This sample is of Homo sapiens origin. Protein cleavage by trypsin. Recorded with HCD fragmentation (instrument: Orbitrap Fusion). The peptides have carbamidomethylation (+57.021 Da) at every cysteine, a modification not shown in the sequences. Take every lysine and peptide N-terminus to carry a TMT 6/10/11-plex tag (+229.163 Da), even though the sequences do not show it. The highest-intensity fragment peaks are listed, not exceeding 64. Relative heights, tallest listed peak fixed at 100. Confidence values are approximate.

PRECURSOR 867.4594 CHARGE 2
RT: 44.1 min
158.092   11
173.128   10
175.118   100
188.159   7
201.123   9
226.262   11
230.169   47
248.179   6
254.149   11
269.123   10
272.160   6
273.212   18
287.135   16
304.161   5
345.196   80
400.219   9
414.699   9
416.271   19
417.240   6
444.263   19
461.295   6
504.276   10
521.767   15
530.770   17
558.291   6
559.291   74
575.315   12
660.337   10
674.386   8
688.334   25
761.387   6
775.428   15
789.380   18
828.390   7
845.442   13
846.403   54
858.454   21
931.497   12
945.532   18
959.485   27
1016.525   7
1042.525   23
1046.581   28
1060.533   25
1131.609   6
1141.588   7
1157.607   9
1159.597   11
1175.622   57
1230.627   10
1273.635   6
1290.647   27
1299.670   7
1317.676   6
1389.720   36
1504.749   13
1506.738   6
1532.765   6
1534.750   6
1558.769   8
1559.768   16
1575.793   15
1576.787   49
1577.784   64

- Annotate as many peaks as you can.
  158.092 (y1-NH3), 173.128 (int(TV-CO)), 175.118 (y1), 201.123 (int(TV)), 230.169 (intact tag), 254.149 (int(TGI-H2O)), 272.160 (int(TGI)), 287.135 (y2-NH3), 304.161 (y2), 345.196 (b1), 400.219 (y3-NH3), 416.271 (a2), 417.240 (y3), 444.263 (b2), 504.276 (y4), 558.291 (y5-NH3), 559.291 (b3), 575.315 (y5), 660.337 (a4), 674.386 (y6), 688.334 (b4), 761.387 (a5), 775.428 (y7), 789.380 (b5), 828.390 (b6-H2O), 846.403 (b6), 858.454 (precursor-H2O++), 931.497 (a7), 945.532 (y9), 959.485 (b7), 1042.525 (b8-H2O), 1046.581 (y10), 1060.533 (b8), 1131.609 (a9), 1141.588 (b9-H2O), 1157.607 (y11-H2O), 1159.597 (b9), 1175.622 (y11), 1230.627 (b10), 1273.635 (y12-NH3), 1290.647 (y12), 1299.670 (b11-H2O), 1317.676 (b11), 1389.720 (y13)

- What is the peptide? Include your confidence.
  DVDETGITVASLER
ID confidence: confident
Next best: nothing close

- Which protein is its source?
  Zinc finger CCCH domain-containing protein 15 (ZC3H15, Q8WU90), residues 341 to 354.